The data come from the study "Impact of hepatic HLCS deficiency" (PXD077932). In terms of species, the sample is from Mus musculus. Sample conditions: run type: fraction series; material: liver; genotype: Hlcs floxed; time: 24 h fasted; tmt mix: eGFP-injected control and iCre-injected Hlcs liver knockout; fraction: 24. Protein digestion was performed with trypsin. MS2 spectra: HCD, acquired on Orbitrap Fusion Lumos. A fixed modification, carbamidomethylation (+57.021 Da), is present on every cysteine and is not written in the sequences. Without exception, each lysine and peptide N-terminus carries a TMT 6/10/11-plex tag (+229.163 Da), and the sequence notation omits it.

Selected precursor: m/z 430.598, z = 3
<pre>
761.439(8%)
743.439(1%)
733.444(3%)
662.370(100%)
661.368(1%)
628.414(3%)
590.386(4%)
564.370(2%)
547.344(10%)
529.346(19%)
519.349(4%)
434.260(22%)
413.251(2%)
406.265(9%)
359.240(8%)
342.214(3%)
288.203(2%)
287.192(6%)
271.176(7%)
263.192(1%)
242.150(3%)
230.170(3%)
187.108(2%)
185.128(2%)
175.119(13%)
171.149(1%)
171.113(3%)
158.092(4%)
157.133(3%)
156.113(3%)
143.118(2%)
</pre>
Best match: GFLDVVAALR (99%)
Molecular formula: C57[13C]4H101N14[15N]O15; Theoretical neutral mass: 1288.7706 Da; Intensity explained: 94%; Bonds covered: 8 of 9; Residues the ladder does not order: V6-A7
Assigned peaks:
143.118 → internal VA-CO
157.133 → internal AL-CO
158.092 → y1-NH3
171.113 → internal VA
175.119 → y1
185.128 → internal AL
230.170 → intact tag
242.150 → internal VAA
271.176 → y2-NH3
287.192 → b1
288.203 → y2
342.214 → y3-NH3
359.240 → y3
406.265 → a2
413.251 → y4-NH3
434.260 → b2
519.349 → a3
529.346 → y5
547.344 → b3
628.414 → y6
662.370 → b4
733.444 → a5
743.439 → y7
761.439 → b5